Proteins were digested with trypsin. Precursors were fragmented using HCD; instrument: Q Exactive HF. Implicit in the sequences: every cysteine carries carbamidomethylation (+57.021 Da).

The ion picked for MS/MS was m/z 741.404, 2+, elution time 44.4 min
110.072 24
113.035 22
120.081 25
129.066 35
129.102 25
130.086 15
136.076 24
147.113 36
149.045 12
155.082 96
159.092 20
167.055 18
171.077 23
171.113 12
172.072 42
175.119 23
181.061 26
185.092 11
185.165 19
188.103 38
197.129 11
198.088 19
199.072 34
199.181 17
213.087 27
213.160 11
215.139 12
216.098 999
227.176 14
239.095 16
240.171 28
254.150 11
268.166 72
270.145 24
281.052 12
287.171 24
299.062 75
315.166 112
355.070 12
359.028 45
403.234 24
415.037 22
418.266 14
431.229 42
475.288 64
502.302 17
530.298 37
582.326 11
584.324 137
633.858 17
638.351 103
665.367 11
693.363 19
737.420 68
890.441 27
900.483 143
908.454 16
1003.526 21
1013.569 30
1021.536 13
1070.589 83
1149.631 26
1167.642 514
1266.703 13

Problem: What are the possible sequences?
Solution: TNVPGIYVYGGTIK - secure, 99%

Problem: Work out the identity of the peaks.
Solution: 129.102 is y1-H2O+; 130.086 is y1-NH3+; 136.076 is Imm-Y; 147.113 is y1+; 155.082 is internal-PG; 171.113 is internal-GI; 188.103 is a2+; 197.129 is internal-VP; 198.088 is b2-H2O+; 199.072 is b2-NH3+; 215.139 is internal-TI; 216.098 is b2+; 254.150 is internal-VPG; 268.166 is internal-PGI; 287.171 is a3+; 315.166 is b3+; 418.266 is y4+; 431.229 is internal-PGIY; 475.288 is y5+; 530.298 is internal-PGIYV; 582.326 is b6+; 584.324 is y11++; 633.858 is y12++; 638.351 is y6+; 693.363 is internal-PGIYVY; 737.420 is y7+; 900.483 is y8+; 1013.569 is y9+; 1070.589 is y10+; 1149.631 is y11-H2O+; 1167.642 is y11+; 1266.703 is y12+

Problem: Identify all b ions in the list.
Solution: b2, b3 and b6.

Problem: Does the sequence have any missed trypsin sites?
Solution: No missed sites.

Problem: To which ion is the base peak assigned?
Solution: m/z 216.098 is labelled b2+, which refers to the first 2 residues (TN), charge 1+.

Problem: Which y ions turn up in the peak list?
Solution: y1, y4, y5, y6, y7, y8, y9, y10, y11 and y12.